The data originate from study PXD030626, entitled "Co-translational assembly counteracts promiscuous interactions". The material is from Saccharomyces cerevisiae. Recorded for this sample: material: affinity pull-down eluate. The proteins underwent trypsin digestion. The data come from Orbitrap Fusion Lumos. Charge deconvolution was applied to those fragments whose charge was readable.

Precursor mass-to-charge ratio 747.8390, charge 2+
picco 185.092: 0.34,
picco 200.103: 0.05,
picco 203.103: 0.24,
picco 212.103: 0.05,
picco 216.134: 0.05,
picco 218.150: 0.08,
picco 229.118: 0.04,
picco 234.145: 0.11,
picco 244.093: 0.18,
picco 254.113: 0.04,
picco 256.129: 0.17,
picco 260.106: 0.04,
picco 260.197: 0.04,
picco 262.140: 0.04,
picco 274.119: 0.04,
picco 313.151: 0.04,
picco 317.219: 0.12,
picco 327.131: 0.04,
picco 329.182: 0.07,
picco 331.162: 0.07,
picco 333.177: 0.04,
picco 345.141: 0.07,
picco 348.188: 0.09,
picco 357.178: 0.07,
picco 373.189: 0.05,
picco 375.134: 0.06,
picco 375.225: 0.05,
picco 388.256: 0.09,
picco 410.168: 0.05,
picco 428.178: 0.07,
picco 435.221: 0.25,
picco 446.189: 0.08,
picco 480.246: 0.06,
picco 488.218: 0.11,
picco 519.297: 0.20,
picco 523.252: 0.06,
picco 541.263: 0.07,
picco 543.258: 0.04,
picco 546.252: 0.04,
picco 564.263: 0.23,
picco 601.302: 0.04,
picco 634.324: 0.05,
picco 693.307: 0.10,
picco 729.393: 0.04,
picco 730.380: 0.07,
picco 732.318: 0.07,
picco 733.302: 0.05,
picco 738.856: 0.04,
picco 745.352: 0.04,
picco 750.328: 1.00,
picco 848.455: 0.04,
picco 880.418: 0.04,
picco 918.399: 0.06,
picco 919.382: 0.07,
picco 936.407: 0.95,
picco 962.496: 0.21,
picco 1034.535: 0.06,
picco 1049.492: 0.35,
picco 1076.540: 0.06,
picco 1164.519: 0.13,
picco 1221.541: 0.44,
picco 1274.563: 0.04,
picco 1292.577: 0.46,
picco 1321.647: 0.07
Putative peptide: TTAGDLWGEESNSK [0.99]
Mods: none
Formula: C62H95N17O26
Matched intensity: 73%
Bonds covered: 11 of 13
From protein: Ribosome biogenesis protein NOP53 (NOP53, Q12080)
Location: 152-165
Organism: Saccharomyces cerevisiae
Measured neutral mass: 1493.663 Da
Residues whose order the peaks leave open: S13-K14
Peak identities:
750.33 → y7
936.41 → y8
1292.58 → y12
1221.54 → y11
1049.49 → y9
185.09 → b2-18
435.22 → y4
203.10 → b2
564.26 → y5
244.09 → internal-AGD
256.13 → b3-18
1164.52 → y10
234.15 → y2
693.31 → y6
348.19 → y3
446.19 → b5
345.14 → internal-TAGD
428.18 → b5-18
919.38 → y8-17
357.18 → internal-AGDL
331.16 → b4
541.26 → b6-18
732.32 → y7-18
918.40 → y8-18
733.30 → y7-17
216.13 → y2-18
229.12 → internal-DL
546.25 → y5-18
1274.56 → y12-18
313.15 → b4-18
745.35 → b7